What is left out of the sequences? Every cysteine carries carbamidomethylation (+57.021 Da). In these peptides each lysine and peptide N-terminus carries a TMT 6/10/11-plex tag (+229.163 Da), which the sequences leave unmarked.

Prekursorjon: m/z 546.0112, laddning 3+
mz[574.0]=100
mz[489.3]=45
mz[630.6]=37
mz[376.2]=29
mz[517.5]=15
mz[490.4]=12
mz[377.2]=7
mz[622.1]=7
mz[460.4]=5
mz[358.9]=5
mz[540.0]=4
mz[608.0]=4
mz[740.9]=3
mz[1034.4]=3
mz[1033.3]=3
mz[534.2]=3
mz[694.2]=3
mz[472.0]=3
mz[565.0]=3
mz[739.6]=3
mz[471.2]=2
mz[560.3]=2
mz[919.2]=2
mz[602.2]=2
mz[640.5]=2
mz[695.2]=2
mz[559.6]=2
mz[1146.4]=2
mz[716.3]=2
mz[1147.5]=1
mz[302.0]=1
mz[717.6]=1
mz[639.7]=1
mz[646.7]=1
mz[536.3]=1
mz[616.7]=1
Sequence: LFPVAYNLIK
Confidence in the match: favoured
Peak identities: 358.9: y4++; 376.2: y1; 377.2: y1 13C; 471.2: y2-H2O; 489.3: y2; 490.4: y2 13C; 517.5: b7++; 540.0: p-H2O+++; 574.0: y8++; 602.2: y3; 630.6: b9++; 1034.4: b7

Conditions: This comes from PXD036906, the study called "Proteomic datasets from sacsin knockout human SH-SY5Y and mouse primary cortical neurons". Sample: Mus musculus. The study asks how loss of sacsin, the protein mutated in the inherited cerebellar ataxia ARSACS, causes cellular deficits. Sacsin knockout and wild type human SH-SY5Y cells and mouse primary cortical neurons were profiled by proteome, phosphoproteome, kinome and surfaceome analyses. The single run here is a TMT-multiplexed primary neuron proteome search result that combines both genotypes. The proteins had been digested by trypsin. Fragmentation: CID. Low-resolution MS/MS; allow 0.5 m/z on fragment masses.